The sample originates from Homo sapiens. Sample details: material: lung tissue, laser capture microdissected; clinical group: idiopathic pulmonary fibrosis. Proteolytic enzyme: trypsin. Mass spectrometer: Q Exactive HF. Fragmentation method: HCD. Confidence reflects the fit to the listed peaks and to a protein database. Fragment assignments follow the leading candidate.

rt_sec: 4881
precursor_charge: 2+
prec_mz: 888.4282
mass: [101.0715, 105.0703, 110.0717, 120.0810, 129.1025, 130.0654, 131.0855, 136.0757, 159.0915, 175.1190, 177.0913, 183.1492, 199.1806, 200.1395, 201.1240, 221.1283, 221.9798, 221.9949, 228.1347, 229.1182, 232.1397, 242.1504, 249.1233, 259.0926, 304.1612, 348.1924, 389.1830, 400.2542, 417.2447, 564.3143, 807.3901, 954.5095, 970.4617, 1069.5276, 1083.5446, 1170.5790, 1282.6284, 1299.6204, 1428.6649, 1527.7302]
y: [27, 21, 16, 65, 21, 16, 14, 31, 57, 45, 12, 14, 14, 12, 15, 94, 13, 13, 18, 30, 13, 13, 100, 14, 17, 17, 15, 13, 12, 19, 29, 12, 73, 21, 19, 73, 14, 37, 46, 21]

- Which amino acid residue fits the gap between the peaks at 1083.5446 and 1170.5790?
  Peak-to-peak difference 87.0344; matches serine (S), residue mass 87.0320.

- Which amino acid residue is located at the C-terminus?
  Arginine, R.

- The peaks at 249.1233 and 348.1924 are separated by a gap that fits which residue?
  The observed gap, 99.0691, agrees with the residue mass of valine (V), 99.0684.

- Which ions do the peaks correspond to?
    175.1190 y1 +R
  304.1612 y2 +E
  417.2447 y3 +L
  564.3143 y4 +F
  970.4617 y7 +YNE
  1083.5446 y8 +I
  1170.5790 y9 +S
  1299.6204 y10 +E
  1428.6649 y11 +E
  1527.7302 y12 +V
  249.1233 b2 +TF
  348.1924 b3 +V
  221.1283 a2
  201.1240 internal SI
  229.1182 internal VE
  259.0926 internal EE
  120.0810 immonium F
  136.0757 immonium Y

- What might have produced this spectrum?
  {"TFVEESIYNEFLER": "99%"}

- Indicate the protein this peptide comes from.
  Aldehyde dehydrogenase X, mitochondrial (ALDH1B1, P30837), residues 325 to 338.

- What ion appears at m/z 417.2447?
  Peak m/z 417.2447 -> y3: the last 3 residues (LER), charge 1+.